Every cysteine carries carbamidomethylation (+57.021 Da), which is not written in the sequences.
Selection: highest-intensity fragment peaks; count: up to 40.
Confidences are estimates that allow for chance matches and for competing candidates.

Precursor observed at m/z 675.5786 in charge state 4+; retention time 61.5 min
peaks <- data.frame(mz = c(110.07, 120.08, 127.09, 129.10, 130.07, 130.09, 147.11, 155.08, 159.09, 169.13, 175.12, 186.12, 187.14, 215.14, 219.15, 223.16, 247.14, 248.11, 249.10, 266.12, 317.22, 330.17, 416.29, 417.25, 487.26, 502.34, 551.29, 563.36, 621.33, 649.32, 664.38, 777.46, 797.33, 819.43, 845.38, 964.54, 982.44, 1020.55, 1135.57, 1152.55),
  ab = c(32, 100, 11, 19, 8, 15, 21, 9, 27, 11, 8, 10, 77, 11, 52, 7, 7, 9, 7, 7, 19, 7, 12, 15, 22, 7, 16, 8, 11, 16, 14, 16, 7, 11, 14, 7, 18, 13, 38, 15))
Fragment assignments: H immonium 110.07, F immonium 120.08, int(GP-CO) 127.09, y1-H2O 129.10, y1-NH3 130.09, y1 147.11, int(GP) 155.08, W immonium 159.09, a2 219.15, b2 247.14, int(QH) 266.12, y4 487.26, a5 621.33, b5 649.32, b7 819.43, y7 845.38, y8 982.44, y10 1152.55
Match: FVQHHIGPVNTWMGLHDQN[+0.9840]GPWK (0.85); or FVQHHIGPVNTWMGLHDQ[+0.9840]NGPWK (0.05)
Same sequence; the site is what is uncertain.
Modifications: deamidation on N19 | Formula: C124H175N35O32S | Theoretical neutral mass: 2698.2863 Da | Matched intensity: 55% | Taxon: Homo sapiens | Precursor neutral mass: 2698.285 Da | Stretches of unproven order: F1-V2, Q3-H5, I6-G7, P8-M13, G14-L15, D17-N19, G20-W22

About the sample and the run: organism=Homo sapiens. Sample conditions: clinical group: histologically normal; time: adult; material: liver; extract: basic reversed-phase peptide fractionation; method: basic reversed-phase fractionation, LTQ Orbitrap Elite; fraction: 07. Digestion of the proteins employed trypsin. Fragmentation mode: HCD.